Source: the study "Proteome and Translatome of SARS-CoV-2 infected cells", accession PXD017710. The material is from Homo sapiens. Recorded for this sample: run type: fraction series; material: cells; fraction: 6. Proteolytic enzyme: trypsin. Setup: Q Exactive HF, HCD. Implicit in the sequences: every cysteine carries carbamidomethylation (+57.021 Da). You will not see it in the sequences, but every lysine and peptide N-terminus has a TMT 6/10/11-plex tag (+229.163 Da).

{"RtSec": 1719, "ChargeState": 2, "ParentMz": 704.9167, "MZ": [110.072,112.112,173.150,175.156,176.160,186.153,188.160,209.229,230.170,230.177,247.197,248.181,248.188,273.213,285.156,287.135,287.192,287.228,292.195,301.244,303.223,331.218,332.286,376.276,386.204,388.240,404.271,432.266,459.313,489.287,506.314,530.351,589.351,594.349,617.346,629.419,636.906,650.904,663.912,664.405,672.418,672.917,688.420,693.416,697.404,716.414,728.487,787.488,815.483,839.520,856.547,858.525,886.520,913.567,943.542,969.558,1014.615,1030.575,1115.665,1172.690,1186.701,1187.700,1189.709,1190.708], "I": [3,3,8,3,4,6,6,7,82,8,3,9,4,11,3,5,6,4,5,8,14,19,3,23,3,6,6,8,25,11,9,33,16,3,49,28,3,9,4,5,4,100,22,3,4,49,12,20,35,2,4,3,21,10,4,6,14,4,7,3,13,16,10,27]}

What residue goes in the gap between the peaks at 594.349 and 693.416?
The residue matching the gap of 99.067 is valine (V), residue mass 99.068.

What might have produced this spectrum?
  TTGQVVAM(ox)K - very strong

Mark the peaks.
{"230.170": "cleaved tag", "285.156": "GQV internal", "287.135": "TGQ internal", "303.223": "a1", "331.218": "b1", "376.276": "y1", "386.204": "TGQV internal", "404.271": "a2", "432.266": "b2", "459.313": "y2-CH4SO", "489.287": "b3", "530.351": "y3-CH4SO", "589.351": "a4", "594.349": "y3", "617.346": "b4", "629.419": "y4-CH4SO", "672.917": "parent-CH4SO++", "688.420": "a5", "693.416": "y4", "716.414": "b5", "728.487": "y5-CH4SO", "787.488": "a6", "815.483": "b6", "856.547": "y6-CH4SO", "858.525": "a7", "886.520": "b7", "913.567": "y7-CH4SO", "969.558": "b8-CH4SO", "1014.615": "y8-CH4SO"}

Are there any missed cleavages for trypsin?
Missed sites: 0.

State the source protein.
Cyclin-dependent kinase 1 (CDK1, P06493), residues 25 to 33.